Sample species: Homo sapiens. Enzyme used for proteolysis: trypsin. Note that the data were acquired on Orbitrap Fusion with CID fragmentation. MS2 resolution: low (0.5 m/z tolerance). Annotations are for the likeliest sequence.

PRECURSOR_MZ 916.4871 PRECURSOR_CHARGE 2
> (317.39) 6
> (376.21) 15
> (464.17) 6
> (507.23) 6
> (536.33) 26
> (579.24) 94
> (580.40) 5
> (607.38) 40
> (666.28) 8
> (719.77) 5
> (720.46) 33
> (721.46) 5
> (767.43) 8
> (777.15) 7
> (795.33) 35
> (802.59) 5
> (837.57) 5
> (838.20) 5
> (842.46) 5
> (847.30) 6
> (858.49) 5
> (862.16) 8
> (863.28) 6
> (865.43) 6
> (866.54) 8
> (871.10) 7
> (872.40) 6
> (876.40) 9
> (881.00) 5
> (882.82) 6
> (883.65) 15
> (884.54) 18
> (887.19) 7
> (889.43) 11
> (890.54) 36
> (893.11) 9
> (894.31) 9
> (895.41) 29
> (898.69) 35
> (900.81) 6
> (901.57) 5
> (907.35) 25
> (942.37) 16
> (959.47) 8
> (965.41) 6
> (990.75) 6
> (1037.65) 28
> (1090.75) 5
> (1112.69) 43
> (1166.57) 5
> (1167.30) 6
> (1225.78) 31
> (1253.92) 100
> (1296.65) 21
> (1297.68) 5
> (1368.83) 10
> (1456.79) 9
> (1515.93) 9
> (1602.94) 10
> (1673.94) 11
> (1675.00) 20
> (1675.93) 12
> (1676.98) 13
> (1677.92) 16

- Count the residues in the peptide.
  It contains 11 residues.

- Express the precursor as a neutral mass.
  1830.960 Da. Working: subtract the proton mass 1.00728 from the m/z, then multiply by 2.

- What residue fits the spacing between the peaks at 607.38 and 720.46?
  The spacing comes out at 113.08. That corresponds to leucine or isoleucine (L/I), residue mass 113.08.

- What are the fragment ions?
  376.21 (y1+ +K(tmt)), 536.33 (y2+ +C(cam)), 607.38 (y3+ +A), 720.46 (y4+ +L), 890.54 (y5+ +K(ac)), 1037.65 (y6+ +F), 1166.57 (y7+ +E), 1253.92 (y8+ +S), 1368.83 (y9+ +D), 1515.93 (y10+ +F), 317.39 (b1+ +(tmt)-S), 464.17 (b2+ +F), 579.24 (b3+ +D), 666.28 (b4+ +S), 795.33 (b5+ +E), 942.37 (b6+ +F), 1112.69 (b7+ +K(ac)), 1225.78 (b8+ +L), 1296.65 (b9+ +A), 1456.79 (b10+ +C(cam)), 767.43 (a5+), 907.35 (precursor-H2O++), 580.40 (b3+ isotope), 721.46 (y4+ isotope), 1297.68 (b9+ isotope)

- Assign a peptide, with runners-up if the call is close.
  (tmt)-SFDSEFK(ac)LAC(cam)K(tmt)
Confidence in the match: high

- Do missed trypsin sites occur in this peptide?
  Missed sites: 0.

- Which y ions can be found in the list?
  y1, y2, y3, y4, y5, y6, y7, y8, y9 and y10.

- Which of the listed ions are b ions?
  b1, b2, b3, b4, b5, b6, b7, b8, b9 and b10.

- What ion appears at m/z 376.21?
  m/z 376.21 = y1+; the last residue (K), charge 1+.